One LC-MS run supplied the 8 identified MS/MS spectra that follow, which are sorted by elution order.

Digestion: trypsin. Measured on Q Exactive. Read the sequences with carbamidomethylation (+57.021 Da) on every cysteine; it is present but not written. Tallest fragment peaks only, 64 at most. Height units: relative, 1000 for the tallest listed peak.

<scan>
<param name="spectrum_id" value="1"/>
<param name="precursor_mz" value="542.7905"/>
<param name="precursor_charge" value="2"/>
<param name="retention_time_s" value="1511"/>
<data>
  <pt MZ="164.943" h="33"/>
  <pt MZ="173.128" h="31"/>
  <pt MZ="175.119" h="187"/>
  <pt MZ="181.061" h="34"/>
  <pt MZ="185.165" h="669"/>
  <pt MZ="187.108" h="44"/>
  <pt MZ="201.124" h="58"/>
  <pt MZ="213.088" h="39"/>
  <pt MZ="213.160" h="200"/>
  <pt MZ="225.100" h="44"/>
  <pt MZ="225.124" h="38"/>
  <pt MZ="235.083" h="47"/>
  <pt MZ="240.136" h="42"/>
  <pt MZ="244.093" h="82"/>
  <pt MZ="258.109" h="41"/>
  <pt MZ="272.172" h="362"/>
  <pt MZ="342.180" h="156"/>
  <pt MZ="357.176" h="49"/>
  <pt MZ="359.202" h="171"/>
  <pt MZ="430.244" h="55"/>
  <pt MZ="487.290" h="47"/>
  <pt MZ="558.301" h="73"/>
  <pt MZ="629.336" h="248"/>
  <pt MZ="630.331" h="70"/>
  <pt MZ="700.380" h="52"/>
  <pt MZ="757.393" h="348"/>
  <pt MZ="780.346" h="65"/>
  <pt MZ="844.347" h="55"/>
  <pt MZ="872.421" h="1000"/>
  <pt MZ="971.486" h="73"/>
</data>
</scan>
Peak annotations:
175.12	y1 +R
359.20	y3 +PS
430.24	y4 +A
558.30	y5 +Q
629.34	y6 +A
700.38	y7 +A
757.39	y8 +G
872.42	y9 +D
971.49	y10 +V
213.16	b2 +IV
342.18	y3-NH3
185.17	a2
244.09	int DGA
Proposed peptide: IVDGAAQAPSR
Estimated probability: 99%
Modifications: none

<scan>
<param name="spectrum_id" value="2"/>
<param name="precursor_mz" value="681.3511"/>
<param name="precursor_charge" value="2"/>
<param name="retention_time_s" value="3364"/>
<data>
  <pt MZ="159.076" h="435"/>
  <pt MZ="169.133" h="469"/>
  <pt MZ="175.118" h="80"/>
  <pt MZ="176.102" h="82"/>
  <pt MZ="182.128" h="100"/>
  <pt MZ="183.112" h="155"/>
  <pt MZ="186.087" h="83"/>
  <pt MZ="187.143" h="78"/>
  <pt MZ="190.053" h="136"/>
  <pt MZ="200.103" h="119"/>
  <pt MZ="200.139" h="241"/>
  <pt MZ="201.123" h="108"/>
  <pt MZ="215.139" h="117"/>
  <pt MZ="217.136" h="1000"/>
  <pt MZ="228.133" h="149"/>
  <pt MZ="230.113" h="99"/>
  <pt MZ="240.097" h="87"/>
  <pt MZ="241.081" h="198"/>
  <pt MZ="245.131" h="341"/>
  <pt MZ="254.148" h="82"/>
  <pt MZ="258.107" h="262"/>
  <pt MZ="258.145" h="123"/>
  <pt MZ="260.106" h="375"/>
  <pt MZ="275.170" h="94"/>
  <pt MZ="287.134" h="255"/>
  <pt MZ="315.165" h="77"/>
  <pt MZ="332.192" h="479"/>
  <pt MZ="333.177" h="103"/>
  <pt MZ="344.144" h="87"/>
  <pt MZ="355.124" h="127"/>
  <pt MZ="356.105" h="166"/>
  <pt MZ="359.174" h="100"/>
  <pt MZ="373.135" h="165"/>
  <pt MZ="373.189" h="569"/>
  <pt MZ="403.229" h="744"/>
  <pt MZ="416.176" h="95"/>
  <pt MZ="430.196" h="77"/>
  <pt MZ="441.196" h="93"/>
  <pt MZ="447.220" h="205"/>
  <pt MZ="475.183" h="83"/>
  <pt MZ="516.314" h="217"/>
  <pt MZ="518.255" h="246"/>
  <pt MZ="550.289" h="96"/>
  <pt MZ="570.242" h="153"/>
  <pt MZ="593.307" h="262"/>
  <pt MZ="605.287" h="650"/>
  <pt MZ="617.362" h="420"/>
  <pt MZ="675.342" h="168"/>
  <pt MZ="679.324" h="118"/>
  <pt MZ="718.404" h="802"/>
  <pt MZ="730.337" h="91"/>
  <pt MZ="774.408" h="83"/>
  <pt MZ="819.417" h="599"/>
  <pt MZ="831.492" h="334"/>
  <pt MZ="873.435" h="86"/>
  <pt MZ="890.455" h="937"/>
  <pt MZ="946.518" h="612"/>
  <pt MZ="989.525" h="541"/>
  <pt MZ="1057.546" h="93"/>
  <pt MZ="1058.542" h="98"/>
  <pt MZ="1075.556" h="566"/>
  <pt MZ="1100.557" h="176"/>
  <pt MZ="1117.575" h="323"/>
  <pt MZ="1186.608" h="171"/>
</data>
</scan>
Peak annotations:
275.17	y2 +QK
332.19	y3 +G
403.23	y4 +A
516.31	y5 +I
617.36	y6 +T
718.40	y7 +T
831.49	y8 +L
946.52	y9 +D
1075.56	y10 +E
159.08	b2 +SA
287.13	b3 +Q
416.18	b4 +E
258.15	y2-NH3
315.17	y3-NH3
1057.55	y10-H2O
1058.54	y10-NH3
593.31	y11-H2O²⁺
355.12	int QED-H2O
373.14	int QED
Proposed peptide: SAQEDLTTIAGQK
Estimated probability: 99%
Modifications: none

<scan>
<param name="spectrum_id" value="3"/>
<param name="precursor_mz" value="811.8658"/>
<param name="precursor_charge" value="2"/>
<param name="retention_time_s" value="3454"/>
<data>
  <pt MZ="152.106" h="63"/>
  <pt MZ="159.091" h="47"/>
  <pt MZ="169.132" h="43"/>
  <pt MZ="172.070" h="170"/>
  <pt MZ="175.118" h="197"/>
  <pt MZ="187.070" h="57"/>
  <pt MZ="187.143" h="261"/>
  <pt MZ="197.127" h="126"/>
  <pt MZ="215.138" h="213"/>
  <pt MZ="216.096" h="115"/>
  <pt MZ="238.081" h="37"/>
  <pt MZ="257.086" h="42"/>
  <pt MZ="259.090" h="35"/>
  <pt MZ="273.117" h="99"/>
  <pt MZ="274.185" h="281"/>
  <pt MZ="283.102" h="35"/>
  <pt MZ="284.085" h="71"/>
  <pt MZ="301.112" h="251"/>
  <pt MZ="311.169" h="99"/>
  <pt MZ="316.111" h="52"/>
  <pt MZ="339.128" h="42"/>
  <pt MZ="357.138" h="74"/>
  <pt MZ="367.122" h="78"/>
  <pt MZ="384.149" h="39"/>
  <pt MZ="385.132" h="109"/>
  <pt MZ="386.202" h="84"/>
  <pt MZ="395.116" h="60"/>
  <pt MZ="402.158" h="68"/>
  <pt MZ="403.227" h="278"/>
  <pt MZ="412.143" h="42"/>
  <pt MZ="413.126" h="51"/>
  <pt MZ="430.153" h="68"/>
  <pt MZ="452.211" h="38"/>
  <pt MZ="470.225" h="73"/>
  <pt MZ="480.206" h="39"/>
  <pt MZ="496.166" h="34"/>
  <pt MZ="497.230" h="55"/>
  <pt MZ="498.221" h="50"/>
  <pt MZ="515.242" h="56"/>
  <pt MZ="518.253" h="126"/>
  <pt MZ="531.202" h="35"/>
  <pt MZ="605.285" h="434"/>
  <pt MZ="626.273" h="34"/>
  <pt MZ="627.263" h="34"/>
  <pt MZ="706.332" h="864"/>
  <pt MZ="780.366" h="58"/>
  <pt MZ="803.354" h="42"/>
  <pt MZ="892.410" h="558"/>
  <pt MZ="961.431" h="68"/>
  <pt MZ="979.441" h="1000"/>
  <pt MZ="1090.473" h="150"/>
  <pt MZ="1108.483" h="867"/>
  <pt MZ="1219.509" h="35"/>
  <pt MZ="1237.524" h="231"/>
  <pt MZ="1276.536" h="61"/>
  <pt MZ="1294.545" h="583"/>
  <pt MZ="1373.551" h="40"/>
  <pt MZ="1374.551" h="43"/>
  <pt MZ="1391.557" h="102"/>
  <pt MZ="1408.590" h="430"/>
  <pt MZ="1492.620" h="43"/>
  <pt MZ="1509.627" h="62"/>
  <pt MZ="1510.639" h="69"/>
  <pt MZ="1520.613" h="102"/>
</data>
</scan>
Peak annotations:
175.12	y1 +R
274.19	y2 +V
403.23	y3 +E
518.25	y4 +D
605.29	y5 +S
706.33	y6 +T
892.41	y7 +W
979.44	y8 +S
1108.48	y9 +E
1237.52	y10 +E
1294.55	y11 +G
1408.59	y12 +N
1509.63	y13 +T
215.14	b2 +LT
386.20	b4 +NG
515.24	b5 +E
961.43	y8-H2O
1090.47	y9-H2O
1219.51	y10-H2O
1276.54	y11-H2O
1391.56	y12-NH3
1492.62	y13-NH3
197.13	b2-H2O
311.17	b3-H2O
497.23	b5-H2O
498.22	b5-NH3
626.27	b6-H2O
627.26	b6-NH3
187.14	a2
803.35	precursor-NH3²⁺
172.07	int NG
187.07	int GE
216.10	int TN
259.09	int EE
273.12	int TNG
283.10	int NGE-H2O
301.11	int NGE
316.11	int GEE
402.16	int TNGE
430.15	int NGEE
159.09	immonium W
1510.64	y13 M+1
Proposed peptide: LTNGEESWTSDEVR
Estimated probability: 99%
Modifications: none

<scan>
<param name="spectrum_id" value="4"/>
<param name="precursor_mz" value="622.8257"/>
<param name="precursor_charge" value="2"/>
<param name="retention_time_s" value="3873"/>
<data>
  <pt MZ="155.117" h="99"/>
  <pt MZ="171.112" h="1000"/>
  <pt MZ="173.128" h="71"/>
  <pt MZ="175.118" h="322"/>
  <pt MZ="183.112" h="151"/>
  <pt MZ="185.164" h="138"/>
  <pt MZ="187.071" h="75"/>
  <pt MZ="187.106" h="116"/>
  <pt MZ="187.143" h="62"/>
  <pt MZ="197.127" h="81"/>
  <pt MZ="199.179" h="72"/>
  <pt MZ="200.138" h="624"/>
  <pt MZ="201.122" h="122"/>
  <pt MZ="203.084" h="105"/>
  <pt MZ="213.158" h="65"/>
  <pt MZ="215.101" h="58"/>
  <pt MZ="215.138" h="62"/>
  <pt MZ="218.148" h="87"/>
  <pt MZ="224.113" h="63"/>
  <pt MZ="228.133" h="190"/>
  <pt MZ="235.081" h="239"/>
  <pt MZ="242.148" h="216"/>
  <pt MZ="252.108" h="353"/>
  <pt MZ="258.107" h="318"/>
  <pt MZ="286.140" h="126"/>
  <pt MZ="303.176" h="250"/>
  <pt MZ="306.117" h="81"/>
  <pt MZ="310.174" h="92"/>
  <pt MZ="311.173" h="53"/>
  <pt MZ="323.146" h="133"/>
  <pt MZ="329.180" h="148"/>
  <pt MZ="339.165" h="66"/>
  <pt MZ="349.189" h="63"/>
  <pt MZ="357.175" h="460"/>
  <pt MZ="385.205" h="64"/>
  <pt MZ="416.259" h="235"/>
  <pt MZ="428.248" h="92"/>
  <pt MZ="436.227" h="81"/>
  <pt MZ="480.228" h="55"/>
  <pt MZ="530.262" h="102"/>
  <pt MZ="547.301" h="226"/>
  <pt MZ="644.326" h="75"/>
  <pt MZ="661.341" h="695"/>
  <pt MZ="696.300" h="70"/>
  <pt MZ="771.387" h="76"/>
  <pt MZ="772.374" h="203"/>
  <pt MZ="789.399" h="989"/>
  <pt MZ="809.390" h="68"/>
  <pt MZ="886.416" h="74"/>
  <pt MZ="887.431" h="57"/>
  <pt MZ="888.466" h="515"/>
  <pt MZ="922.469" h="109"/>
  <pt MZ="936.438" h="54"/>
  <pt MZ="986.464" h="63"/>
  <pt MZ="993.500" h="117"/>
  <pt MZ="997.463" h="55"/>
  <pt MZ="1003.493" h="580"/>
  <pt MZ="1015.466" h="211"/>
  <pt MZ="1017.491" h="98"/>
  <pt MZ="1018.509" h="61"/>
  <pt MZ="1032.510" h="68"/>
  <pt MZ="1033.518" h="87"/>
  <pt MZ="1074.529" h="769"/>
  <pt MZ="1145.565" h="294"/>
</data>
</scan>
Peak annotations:
175.12	y1 +R
303.18	y2 +Q
416.26	y3 +L
547.30	y4 +M
661.34	y5 +N
789.40	y6 +Q
888.47	y7 +V
1003.49	y8 +D
1074.53	y9 +A
1145.57	y10 +A
171.11	b2 +VA
242.15	b3 +A
357.18	b4 +D
772.37	y6-NH3
436.23	y7-NH3²⁺
986.46	y8-NH3
339.17	b4-H2O
329.18	a4
187.07	int AD
187.11	int DV-CO
200.14	int VQ-CO
215.10	int DV
228.13	int VQ
258.11	int AAD
286.14	int ADV
Proposed peptide: VAADVQNMLQR
Estimated probability: 99%
Modifications: none

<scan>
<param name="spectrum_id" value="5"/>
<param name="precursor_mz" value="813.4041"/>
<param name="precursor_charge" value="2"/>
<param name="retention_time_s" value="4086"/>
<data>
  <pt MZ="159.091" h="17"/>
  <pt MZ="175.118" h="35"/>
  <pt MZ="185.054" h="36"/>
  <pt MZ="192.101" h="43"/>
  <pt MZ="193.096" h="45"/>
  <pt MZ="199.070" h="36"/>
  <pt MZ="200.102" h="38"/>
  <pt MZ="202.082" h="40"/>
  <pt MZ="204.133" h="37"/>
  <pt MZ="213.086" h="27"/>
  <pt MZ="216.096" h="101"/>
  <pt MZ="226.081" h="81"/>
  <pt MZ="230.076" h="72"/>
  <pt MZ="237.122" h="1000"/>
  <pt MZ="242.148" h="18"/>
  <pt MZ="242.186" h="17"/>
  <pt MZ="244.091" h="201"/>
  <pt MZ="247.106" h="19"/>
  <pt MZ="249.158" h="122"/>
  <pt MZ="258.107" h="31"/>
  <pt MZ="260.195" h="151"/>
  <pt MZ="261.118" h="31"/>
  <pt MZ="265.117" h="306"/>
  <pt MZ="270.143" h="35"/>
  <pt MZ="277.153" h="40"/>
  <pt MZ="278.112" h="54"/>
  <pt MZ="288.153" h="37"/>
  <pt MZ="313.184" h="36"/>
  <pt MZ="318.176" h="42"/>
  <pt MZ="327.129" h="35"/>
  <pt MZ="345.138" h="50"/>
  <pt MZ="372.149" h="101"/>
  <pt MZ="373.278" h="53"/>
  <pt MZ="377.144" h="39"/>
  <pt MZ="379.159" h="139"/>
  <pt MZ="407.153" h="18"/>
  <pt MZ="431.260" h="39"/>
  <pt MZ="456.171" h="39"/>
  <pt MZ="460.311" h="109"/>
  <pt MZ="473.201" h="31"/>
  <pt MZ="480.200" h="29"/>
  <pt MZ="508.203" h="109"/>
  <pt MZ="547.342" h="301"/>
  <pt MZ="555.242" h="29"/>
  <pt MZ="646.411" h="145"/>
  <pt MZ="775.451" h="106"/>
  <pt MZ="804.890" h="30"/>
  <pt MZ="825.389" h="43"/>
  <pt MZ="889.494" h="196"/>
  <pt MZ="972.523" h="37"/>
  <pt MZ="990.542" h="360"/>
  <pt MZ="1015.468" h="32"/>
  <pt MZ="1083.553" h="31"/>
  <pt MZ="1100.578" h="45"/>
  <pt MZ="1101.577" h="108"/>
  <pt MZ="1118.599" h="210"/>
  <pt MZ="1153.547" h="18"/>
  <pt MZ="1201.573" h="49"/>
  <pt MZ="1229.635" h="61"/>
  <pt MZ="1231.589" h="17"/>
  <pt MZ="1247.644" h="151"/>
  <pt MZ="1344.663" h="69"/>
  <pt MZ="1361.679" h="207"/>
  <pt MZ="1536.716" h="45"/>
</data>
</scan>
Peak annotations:
260.20	y2 +IK
373.28	y3 +I
460.31	y4 +S
547.34	y5 +S
646.41	y6 +V
775.45	y7 +E
889.49	y8 +N
990.54	y9 +T
1118.60	y10 +Q
1247.64	y11 +E
1361.68	y12 +N
265.12	b2 +TY
379.16	b3 +N
508.20	b4 +E
242.19	y2-H2O
972.52	y9-H2O
1100.58	y10-H2O
1101.58	y10-NH3
1229.64	y11-H2O
1344.66	y12-NH3
247.11	b2-H2O
237.12	a2
804.89	precursor-NH3²⁺
216.10	int TN
226.08	int NE-H2O
244.09	int NE
258.11	int EQ
270.14	int SSI-H2O
278.11	int YN
288.15	int SSI
327.13	int TNE-H2O
345.14	int TNE
372.15	int NEQ
407.15	int YNE
Proposed peptide: TYNEQTNEVSSIIK
Estimated probability: 99%
Modifications: none

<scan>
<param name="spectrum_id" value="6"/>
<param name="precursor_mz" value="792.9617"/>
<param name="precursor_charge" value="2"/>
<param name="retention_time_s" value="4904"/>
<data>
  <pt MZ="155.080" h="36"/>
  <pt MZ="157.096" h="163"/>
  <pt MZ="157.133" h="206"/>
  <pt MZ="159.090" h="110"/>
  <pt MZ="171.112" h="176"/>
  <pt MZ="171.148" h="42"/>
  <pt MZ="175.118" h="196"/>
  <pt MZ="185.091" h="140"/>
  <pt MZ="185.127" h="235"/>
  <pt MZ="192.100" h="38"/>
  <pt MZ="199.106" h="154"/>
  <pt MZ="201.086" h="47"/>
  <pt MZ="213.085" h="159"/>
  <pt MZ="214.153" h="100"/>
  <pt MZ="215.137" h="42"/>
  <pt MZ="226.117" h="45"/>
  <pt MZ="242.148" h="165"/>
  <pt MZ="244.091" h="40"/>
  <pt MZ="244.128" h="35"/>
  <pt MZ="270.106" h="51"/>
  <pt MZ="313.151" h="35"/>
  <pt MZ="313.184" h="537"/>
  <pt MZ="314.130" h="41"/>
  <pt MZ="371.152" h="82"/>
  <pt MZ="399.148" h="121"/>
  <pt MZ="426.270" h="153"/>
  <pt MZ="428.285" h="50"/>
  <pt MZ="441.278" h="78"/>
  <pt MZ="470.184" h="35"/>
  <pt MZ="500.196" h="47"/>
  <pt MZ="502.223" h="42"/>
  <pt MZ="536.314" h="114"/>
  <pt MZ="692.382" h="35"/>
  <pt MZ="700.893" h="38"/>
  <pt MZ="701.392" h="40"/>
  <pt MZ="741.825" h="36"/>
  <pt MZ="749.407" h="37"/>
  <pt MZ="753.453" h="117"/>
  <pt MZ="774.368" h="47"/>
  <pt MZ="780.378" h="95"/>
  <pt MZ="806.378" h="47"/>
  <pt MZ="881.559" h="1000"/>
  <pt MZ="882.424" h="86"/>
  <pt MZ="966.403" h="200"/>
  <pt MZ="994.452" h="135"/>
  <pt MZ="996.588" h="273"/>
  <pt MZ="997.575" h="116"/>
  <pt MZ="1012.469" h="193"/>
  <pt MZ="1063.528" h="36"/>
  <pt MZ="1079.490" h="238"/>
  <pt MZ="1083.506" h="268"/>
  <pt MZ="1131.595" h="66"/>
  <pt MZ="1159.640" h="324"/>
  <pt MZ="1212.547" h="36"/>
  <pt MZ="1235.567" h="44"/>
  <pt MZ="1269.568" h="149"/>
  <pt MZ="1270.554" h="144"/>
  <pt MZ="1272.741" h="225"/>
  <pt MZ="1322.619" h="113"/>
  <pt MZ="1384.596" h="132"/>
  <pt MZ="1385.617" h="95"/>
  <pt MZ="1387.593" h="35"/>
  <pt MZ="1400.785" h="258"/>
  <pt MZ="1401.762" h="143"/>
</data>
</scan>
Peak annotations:
428.29	y4
881.56	y8
441.28	y8²⁺
996.59	y9 +D
1159.64	y10 +Y
1272.74	y11 +L
1400.79	y12 +Q
700.89	y12²⁺
185.13	b2 +AL
313.18	b3 +Q
426.27	b4 +L
692.38	y12-NH3²⁺
157.13	a2
157.10	int PS-CO
185.09	int PS
213.09	int DP
214.15	int LQ-CO
242.15	int LQ
701.39	y12²⁺ M+1
Proposed peptide: ALQLYDPSLRPALK
Estimated probability: 90%
Modifications: none

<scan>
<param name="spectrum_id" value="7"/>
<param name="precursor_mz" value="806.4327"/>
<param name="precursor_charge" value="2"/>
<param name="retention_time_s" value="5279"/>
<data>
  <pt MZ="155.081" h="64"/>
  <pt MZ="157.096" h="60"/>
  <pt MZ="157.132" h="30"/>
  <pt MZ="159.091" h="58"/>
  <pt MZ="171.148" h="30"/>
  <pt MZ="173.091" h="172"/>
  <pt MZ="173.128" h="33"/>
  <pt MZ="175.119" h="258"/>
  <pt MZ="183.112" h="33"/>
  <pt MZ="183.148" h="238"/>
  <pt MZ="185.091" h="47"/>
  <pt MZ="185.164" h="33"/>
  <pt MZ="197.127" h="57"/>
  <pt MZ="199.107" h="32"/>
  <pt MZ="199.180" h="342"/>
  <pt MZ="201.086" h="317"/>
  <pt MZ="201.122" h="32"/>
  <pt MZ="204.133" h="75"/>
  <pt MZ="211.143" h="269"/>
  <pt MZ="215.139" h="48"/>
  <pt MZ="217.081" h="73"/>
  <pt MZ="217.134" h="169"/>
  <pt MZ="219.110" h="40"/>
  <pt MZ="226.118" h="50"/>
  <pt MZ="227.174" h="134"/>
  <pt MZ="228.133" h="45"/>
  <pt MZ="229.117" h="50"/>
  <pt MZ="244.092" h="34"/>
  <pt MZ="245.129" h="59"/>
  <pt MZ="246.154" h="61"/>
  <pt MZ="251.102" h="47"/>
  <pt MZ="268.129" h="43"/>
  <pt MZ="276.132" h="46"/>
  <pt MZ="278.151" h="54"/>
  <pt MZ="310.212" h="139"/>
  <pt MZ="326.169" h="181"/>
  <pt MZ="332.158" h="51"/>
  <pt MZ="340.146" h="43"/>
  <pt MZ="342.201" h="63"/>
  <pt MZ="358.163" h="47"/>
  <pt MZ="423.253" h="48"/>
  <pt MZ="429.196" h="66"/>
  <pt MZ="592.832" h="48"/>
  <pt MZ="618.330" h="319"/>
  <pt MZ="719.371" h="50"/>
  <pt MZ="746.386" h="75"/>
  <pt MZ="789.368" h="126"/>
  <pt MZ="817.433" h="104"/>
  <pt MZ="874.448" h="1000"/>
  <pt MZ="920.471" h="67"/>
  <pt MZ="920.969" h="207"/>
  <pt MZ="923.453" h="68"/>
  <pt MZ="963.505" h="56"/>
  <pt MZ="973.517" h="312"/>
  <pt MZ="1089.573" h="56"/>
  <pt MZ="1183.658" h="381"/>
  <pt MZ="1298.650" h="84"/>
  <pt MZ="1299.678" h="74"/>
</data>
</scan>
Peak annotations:
175.12	y1 +R
246.15	y2 +A
618.33	y5 +PFQ
746.39	y6 +Q
817.43	y7 +A
874.45	y8 +G
973.52	y9 +V
1183.66	y11 +PL
201.09	b2 +AE
429.20	b4 +ID
173.09	a2
157.10	int VG
183.15	int PL-CO
201.12	int ID-CO
211.14	int PL
217.13	int PF-CO
226.12	int QP
228.13	int VGA
229.12	int ID
245.13	int PF
276.13	int FQ
310.21	int PLV
326.17	int IDP
Proposed peptide: AEIDPLVGAQPFQAR
Estimated probability: 90%
Modifications: none

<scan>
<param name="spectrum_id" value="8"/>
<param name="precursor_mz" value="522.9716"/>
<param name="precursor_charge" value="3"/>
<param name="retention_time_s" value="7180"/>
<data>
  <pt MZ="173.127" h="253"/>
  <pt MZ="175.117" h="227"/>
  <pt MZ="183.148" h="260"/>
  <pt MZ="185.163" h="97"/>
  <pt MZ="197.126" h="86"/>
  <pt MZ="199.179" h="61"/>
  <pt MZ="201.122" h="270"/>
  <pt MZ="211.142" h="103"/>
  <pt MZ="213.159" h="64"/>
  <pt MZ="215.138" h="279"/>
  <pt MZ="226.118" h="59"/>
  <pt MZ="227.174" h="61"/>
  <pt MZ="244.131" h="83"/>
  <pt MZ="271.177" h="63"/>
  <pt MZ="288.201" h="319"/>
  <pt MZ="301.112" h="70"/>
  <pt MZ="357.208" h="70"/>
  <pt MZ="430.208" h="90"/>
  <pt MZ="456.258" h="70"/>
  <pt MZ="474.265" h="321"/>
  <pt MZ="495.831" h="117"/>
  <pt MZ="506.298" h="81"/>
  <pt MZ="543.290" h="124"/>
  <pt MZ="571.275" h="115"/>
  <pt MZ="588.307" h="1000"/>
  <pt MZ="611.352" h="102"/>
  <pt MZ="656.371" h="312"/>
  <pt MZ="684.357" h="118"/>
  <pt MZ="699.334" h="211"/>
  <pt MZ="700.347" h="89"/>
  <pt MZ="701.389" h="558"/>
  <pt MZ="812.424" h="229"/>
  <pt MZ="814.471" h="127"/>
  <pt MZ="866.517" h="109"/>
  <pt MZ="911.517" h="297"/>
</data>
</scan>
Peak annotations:
175.12	y1 +R
288.20	y2 +I
474.27	y4 +GE
588.31	y5 +N
701.39	y6 +L
814.47	y7 +L
911.52	y8 +P
244.13	b2 +DK
430.21	b3 +W
543.29	b4 +L
656.37	b5 +L
866.52	b7 +PL
271.18	y2-NH3
456.26	y4-H2O
571.28	y5-NH3
684.36	y6-NH3
226.12	b2-H2O
183.15	int LP-CO
199.18	int LL-CO
211.14	int LP
227.17	int LL
301.11	int NGE
Proposed peptide: DKWLLPLLNGEIR
Estimated probability: 99%
Modifications: none